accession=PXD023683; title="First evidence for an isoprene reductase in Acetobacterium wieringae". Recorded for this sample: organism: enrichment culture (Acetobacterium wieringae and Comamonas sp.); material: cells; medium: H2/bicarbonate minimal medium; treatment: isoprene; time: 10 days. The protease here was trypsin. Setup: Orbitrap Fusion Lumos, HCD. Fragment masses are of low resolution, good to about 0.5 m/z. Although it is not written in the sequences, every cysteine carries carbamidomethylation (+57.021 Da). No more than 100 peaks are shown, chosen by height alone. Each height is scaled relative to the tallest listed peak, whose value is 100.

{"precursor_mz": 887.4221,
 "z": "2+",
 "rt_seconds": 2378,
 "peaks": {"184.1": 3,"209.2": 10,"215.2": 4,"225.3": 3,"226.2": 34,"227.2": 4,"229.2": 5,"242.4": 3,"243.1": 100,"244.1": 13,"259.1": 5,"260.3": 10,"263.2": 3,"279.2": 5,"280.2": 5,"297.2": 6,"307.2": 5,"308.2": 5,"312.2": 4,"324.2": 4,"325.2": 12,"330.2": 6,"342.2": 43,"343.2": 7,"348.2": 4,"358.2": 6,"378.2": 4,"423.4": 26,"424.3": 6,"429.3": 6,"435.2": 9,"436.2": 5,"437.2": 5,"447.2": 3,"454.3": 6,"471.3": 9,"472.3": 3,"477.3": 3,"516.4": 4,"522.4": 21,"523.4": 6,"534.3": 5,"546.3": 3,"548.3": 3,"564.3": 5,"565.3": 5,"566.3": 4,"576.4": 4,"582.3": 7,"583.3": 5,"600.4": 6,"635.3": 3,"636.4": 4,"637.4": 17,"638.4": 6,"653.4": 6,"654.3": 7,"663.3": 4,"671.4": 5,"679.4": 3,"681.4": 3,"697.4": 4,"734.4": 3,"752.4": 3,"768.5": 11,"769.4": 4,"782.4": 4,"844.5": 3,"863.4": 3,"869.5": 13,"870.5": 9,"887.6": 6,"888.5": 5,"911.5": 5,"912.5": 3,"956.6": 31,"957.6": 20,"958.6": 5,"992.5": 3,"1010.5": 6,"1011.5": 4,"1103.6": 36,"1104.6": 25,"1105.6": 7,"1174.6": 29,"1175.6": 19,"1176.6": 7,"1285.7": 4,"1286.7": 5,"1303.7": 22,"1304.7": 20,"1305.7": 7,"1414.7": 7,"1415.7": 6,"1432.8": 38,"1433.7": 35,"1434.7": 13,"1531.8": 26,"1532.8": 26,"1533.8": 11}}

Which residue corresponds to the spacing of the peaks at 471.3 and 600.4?
It works out to 129.1, which fits glutamate (E) (residue mass 129.0).

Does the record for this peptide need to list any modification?
No, none to report.

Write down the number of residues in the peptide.
15 amino acid residues.

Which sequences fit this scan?
* NQVEEAFSTMDVYLK	firm, 99%

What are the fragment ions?
215.2: a2; 225.3: b2-H2O; 226.2: b2-NH3; 243.1: b2; 260.3: y2; 324.2: b3-H2O; 325.2: b3-NH3; 342.2: b3; 423.4: y3; 424.3: y3 M+1; 435.2: y7++; 454.3: b4-NH3; 471.3: b4; 472.3: b4 M+1; 522.4: y4; 523.4: y4 M+1; 582.3: b5-H2O; 600.4: b5; 637.4: y5; 638.4: y5 M+1; 653.4: b6-H2O; 654.3: b6-NH3; 671.4: b6; 768.5: y6; 769.4: y6 M+1; 869.5: y7; 870.5: y7 M+1; 956.6: y8; 957.6: y8 M+1; 1103.6: y9; 1104.6: y9 M+1; 1174.6: y10; 1175.6: y10 M+1; 1285.7: y11-H2O; 1286.7: y11-NH3; 1303.7: y11; 1304.7: y11 M+1; 1414.7: y12-H2O; 1432.8: y12; 1433.7: y12 M+1; 1531.8: y13; 1532.8: y13 M+1